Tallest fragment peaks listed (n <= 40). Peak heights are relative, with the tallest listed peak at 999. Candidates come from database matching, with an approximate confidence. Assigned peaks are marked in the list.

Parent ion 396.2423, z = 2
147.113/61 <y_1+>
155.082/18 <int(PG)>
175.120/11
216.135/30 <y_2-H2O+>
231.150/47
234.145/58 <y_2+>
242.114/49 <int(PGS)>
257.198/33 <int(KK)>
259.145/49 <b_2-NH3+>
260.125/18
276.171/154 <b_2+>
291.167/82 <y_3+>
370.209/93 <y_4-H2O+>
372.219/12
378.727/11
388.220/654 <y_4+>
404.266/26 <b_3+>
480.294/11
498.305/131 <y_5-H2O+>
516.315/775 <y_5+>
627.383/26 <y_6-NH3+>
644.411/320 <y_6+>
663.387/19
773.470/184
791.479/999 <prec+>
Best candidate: FKKPGSK, 0.99
Modifications: none; Theoretical neutral mass: 790.4701 Da; Error: -0.1 ppm; Explained intensity: 92%; Backbone bonds with an ion: 6 of 6; Observed mass: 790.470 Da

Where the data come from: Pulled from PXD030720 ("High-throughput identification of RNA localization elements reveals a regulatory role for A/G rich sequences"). Taxon: Mus musculus. Conditions of this sample: material: RNA pull-down eluate from differentiated neuronal cell lysate; extract: desthiobiotinylated RNA affinity purification. The proteins were cleaved with trypsin. Instrument of acquisition: Q Exactive HF. The software merged each recognised isotope cluster into one peak at charge 1.